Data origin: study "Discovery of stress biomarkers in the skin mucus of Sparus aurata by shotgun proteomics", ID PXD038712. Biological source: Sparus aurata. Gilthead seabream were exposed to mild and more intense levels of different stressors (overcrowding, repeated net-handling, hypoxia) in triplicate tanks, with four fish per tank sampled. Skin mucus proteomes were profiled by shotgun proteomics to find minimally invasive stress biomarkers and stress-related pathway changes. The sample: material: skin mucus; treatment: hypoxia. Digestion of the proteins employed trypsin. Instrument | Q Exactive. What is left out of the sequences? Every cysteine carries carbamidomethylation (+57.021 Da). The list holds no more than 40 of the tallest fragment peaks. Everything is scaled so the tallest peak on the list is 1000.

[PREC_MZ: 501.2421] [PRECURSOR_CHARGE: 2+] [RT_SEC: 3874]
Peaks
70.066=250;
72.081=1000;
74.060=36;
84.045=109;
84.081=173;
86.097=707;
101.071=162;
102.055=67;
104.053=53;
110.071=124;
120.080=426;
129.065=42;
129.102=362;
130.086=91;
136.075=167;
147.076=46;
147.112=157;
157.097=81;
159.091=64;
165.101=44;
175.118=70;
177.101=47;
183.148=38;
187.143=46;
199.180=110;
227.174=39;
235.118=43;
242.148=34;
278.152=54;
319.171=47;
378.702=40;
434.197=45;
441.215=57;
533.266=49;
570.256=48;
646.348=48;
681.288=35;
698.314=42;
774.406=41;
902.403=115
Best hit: VGFQEYMK, 0.99
PTMs: none | Monoisotopic mass: 1000.4688 Da | Intensity explained: 61% | From protein: S100 calcium binding protein U (s100u, A0A671UU33) | Residues: 63-70 | Taxon: Sparus aurata | Neutral mass: 1000.470 Da | Residues the ladder does not order: none
Fragment ions: 72.081 = imm V | 84.045 = imm E-H2O | 84.081 = imm K-NH3 | 101.071 = imm Q | 102.055 = imm E | 104.053 = imm M | 120.080 = imm F | 129.102 = a2 | 130.086 = y1-NH3 | 136.075 = imm Y | 147.112 = y1 | 157.097 = b2 | 278.152 = y2 | 441.215 = y3 | 570.256 = y4 | 681.288 = y5-NH3 | 698.314 = y5 | 902.403 = y7